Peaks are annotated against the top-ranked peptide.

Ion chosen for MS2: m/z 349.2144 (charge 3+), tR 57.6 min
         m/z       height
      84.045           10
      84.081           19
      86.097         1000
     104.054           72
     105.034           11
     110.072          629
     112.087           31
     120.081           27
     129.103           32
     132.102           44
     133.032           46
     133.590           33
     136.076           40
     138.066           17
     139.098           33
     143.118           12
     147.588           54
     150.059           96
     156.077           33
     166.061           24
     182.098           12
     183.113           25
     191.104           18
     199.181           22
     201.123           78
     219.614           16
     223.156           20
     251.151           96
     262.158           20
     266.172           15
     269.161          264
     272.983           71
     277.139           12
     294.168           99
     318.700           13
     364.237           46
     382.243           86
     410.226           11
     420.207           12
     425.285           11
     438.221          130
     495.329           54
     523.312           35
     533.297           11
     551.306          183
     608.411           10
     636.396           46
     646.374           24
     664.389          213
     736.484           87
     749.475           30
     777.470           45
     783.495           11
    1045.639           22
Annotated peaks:
  132.102 y1+ +L
  269.161 y2+ +H
  382.243 y3+ +I
  495.329 y4+ +I
  608.411 y5+ +L
  294.168 b2+ +RH
  147.588 b2++
  191.104 b3++ +S
  438.221 b4+ +G
  219.614 b4++
  551.306 b5+ +L
  664.389 b6+ +I
  777.470 b7+ +I
  251.151 y2-H2O+
  364.237 y3-H2O+
  277.139 b2-NH3+
  182.098 b3-H2O++
  420.207 b4-H2O+
  533.297 b5-H2O+
  646.374 b6-H2O+
  266.172 a2+
  410.226 a4+
  523.312 a5+
  636.396 a6+
  749.475 a7+
  86.097 imm(L/I)
  110.072 imm(H)
  112.087 imm(R-NH3)
Possible sequences:
1. RHSGLIIHL [very strong]
Mods: none; Molecular formula: C47H80N16O11; Error: +2.0 ppm; Explained intensity: 78%; Backbone bonds with an ion: 7 of 8; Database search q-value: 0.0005; Protein: Zinc finger protein 197 (ZNF197, O14709); Position in protein: 465-473; Species: Homo sapiens; Observed mass: 1044.621 Da; Residues the ladder does not order: R1-H2

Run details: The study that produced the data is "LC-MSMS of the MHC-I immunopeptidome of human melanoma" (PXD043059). organism=Homo sapiens. Experimental condition: extract: MHC class I immunoprecipitated peptides. The peptides were analyzed without enzymatic digestion. For these measurements the instrument was orbitrap.